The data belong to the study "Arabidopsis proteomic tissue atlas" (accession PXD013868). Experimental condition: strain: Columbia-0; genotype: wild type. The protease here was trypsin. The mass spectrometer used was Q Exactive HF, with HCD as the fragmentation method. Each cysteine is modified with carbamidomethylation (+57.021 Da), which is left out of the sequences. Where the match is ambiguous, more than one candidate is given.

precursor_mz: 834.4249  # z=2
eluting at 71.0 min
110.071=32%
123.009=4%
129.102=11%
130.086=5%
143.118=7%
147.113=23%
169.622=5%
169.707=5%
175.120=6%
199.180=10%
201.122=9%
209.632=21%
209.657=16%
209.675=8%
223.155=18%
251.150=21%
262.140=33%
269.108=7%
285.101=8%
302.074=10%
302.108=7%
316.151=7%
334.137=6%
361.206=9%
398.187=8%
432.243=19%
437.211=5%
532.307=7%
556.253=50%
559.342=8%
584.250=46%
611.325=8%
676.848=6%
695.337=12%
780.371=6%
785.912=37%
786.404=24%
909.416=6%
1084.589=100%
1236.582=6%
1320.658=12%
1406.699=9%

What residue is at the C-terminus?
Lysine [K].

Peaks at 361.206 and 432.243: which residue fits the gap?
The interval measures 71.037 and matches alanine (A), residue mass 71.037.

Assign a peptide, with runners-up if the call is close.
ISDMHPVEIVDAVDK
Estimated probability: 90%
Other candidates: none in contention

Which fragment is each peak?
y10 1084.589, a5 556.253, b5 584.250, y2 262.140, imm(H) 110.071, y1 147.113, y4 432.243, y1-H2O 129.102, b2 201.122, y3 361.206, b13 1406.699, y11²⁺ 611.325, b3 316.151, int. MH 269.108, b11 1236.582, y12²⁺ 676.848, b8 909.416, b7 780.371, y1-NH3 130.086

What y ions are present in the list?
y1, y2, y3, y4, y10, y11 and y12.

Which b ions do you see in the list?
b2, b3, b5, b7, b8, b11 and b13.

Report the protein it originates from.
DNA-directed RNA polymerase II subunit RPB1 (NRPB1, P18616), residues 998 to 1012 (other genes whose proteins hold it: 1).

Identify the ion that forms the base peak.
The ion y10 accounts for m/z 1084.589: the last 10 residues (PVEIVDAVDK), charge 1+.